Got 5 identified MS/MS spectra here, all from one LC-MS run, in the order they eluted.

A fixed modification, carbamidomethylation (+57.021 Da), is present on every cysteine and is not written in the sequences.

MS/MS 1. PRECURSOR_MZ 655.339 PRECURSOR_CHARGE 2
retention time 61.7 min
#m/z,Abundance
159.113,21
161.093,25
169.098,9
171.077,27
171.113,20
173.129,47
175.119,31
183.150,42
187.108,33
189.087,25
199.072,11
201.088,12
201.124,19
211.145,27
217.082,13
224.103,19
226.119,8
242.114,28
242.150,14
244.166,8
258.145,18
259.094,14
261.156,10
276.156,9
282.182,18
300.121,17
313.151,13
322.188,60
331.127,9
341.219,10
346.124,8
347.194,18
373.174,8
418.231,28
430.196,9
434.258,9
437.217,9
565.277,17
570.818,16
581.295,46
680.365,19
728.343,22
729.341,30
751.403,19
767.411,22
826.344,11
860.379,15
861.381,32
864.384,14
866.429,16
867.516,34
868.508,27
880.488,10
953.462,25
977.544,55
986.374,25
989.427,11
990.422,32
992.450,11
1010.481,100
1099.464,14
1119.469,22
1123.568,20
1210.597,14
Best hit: VSIGSDAVYAAEK
P(correct): 0.99
Share of listed intensity explained: 31%
Bond coverage: 11 of 12
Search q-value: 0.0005
Identified fragments: y2 (276.156), y3 (347.194), y4 (418.231), y5 (581.295), y6 (680.365), y7 (751.403), y8 (866.429), y9 (953.462), y10 (1010.481), y11 (1123.568), y12 (1210.597), b2 (187.108), y2-H2O (258.145), b2-H2O (169.098), b3-H2O (282.182), a2 (159.113), GSDA internal (331.127), IGSD internal (373.174)

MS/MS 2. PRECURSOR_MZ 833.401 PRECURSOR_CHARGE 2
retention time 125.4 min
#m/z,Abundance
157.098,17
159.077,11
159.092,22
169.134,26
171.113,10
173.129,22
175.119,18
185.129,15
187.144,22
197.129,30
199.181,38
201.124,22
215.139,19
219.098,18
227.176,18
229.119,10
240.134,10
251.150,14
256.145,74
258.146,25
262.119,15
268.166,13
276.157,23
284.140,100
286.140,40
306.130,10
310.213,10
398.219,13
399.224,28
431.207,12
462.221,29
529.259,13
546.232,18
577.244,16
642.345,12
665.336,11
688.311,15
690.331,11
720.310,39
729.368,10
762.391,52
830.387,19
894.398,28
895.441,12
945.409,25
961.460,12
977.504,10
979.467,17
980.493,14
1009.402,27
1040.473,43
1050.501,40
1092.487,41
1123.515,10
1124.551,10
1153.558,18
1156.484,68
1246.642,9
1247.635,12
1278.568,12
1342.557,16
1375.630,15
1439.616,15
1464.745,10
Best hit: LLPWFDGM(ox)LDADEK
P(correct): 0.99
Share of listed intensity explained: 35%
Bond coverage: 9 of 13
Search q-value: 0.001
Identified fragments: y2 (276.157), y4 (462.221), y5 (577.244), y6 (690.331), y8 (894.398), y9 (1009.402), y10 (1156.484), y11 (1342.557), y12 (1439.616), y12²⁺ (720.310), b2 (227.176), y2-H2O (258.146), y8-CH4SO (830.387), y10-CH4SO (1092.487), y11-CH4SO (1278.568), y12-CH4SO²⁺ (688.311), a2 (199.181), PWF internal (431.207), PWFD internal (546.232), imm W (159.092)

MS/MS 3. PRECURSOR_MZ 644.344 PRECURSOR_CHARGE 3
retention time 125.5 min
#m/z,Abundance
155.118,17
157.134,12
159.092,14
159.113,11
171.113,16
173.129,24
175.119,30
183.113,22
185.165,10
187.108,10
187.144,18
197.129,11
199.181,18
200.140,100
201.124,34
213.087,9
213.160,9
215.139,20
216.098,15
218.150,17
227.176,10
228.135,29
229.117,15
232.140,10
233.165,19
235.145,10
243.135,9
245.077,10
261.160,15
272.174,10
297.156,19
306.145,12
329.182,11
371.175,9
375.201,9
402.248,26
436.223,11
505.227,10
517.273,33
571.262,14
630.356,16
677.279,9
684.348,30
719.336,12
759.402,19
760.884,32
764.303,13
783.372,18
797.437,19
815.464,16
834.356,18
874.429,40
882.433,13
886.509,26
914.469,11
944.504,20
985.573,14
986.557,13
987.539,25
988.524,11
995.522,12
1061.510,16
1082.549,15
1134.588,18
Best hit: KNAPCIIFIDEIDAVGR
P(correct): 0.99
Share of listed intensity explained: 33%
Bond coverage: 12 of 16
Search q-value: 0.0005
Identified fragments: y1 (175.119), y2 (232.140), y4 (402.248), y5 (517.273), y6 (630.356), y7 (759.402), y8 (874.429), y10 (1134.588), y13²⁺ (760.884), b5 (571.262), b6 (684.348), b7 (797.437), b8 (944.504), b3-NH3 (297.156), AVG internal (228.135), PCI internal (371.175), FIDE internal (505.227)

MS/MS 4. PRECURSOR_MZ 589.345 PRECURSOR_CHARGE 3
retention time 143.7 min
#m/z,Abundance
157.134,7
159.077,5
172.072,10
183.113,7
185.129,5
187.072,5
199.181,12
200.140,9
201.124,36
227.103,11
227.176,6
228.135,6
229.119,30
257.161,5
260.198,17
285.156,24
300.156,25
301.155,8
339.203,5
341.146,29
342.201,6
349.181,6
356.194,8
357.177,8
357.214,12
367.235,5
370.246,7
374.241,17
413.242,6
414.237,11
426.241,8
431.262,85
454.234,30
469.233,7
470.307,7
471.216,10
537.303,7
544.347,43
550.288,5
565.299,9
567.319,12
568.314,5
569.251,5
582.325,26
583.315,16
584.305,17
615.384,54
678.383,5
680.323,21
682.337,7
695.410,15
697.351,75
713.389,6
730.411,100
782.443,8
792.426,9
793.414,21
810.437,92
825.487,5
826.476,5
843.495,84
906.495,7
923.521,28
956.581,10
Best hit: DLKPENLLLDAALNVK
P(correct): 0.95
Share of listed intensity explained: 72%
Bond coverage: 9 of 15
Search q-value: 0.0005
Identified fragments: y5 (544.347), y6 (615.384), y7 (730.411), y8 (843.495), y9 (956.581), b2 (229.119), b3 (357.214), b5 (583.315), b6 (697.351), b6²⁺ (349.181), b7 (810.437), b8 (923.521), y7-NH3 (713.389), y8-H2O (825.487), y8-NH3 (826.476), y8-H2O²⁺ (413.242), b3-H2O (339.203), b5-H2O (565.299), b6-NH3 (680.323), b7-H2O (792.426), b7-NH3 (793.414), b8-NH3 (906.495), b10-H2O²⁺ (567.319), a2 (201.124), a7 (782.443), AL-CO internal (157.134), DA-CO internal (159.077), AL internal (185.129), DA internal (187.072), LL-CO internal (199.181), NL-CO internal (200.140), PE internal (227.103), LL internal (227.176), NL internal (228.135), LDA internal (300.156), PEN internal (341.146), LLD internal (342.201), ENL internal (357.177), PENL internal (454.234)

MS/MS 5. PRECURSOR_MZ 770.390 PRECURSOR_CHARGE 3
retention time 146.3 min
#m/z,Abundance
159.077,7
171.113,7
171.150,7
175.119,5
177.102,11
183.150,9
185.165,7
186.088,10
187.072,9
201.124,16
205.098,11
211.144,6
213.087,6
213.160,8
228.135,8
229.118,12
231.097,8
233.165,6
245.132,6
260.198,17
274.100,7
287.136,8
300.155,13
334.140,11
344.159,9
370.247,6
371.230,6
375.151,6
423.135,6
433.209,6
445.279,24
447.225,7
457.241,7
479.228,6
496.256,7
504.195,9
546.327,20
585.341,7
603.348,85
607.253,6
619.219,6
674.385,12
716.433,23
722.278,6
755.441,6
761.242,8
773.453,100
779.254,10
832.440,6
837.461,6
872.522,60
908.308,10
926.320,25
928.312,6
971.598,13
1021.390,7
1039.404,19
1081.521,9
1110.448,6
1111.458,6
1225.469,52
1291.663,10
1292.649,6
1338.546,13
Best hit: SGETEDCFIADLVVGLGTGQIK
P(correct): 0.99
Share of listed intensity explained: 81%
Bond coverage: 17 of 21
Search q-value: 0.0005
Identified fragments: y2 (260.198), y4 (445.279), y5 (546.327), y6 (603.348), y7 (716.433), y8 (773.453), y9 (872.522), y10 (971.598), b3 (274.100), b4 (375.151), b5 (504.195), b6 (619.219), b7 (779.254), b8 (926.320), b9 (1039.404), b10 (1110.448), b11 (1225.469), b12 (1338.546), y3-H2O (370.247), y3-NH3 (371.230), y6-H2O (585.341), y8-H2O (755.441), y16-NH3²⁺ (837.461), b7-H2O (761.242), b8-H2O (908.308), b9-H2O (1021.390), GT internal (159.077), GL internal (171.113), LV-CO internal (185.165), GQ internal (186.088), GE internal (187.072), DL-CO internal (201.124), ET-H2O internal (213.087), LV internal (213.160), GLG internal (228.135), DL internal (229.118), ET internal (231.097), TGQ internal (287.136), IAD internal (300.155), GTGQ internal (344.159), DCF internal (423.135), FIAD internal (447.225), b10+i (1111.458)

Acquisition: The peptides come from proteins digested with trypsin. The measurements were made on Q Exactive.